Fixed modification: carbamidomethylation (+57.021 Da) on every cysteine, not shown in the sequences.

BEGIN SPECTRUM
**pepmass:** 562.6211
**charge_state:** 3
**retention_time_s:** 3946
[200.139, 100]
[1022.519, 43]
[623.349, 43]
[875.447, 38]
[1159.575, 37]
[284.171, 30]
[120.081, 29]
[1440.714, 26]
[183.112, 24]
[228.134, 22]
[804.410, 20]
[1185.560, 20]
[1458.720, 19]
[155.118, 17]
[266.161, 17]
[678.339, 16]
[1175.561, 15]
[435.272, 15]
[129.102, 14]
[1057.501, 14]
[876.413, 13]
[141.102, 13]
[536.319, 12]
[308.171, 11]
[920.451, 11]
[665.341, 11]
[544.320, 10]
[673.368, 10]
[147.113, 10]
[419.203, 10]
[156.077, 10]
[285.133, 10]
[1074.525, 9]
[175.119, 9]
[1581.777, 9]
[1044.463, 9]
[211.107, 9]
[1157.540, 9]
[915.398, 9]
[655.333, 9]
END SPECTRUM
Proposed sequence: NLEGIHFAMEFLHK
Probability: 0.99
Theoretical neutral mass: 1684.8395 Da
Precursor error: +1.1 ppm
Matched intensity: 61%
Backbone bonds with an ion: 10 of 13
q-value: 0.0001
Taxon: Sordaria macrospora
Precursor neutral mass: 1684.841 Da
Order not fixed by the main ion series: N1-L2, G4-I5, F11-L12
Peak annotations:
* 120.081 = imm. F
* 129.102 = y1-18
* 147.113 = y1
* 200.139 = a2
* 211.107 = b2-17
* 228.134 = b2
* 266.161 = y2-18
* 284.171 = y2
* 285.133 = internal-HF
* 308.171 = internal-GIH
* 544.320 = y4
* 665.341 = y11^2+
* 673.368 = y5
* 804.410 = y6
* 875.447 = y7
* 1022.519 = y8
* 1159.575 = y9
* 1440.714 = y12-18
* 1458.720 = y12

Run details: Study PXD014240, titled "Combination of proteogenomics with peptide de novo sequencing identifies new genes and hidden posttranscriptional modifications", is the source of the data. The sample was obtained from Sordaria macrospora. Protein cleavage by trypsin.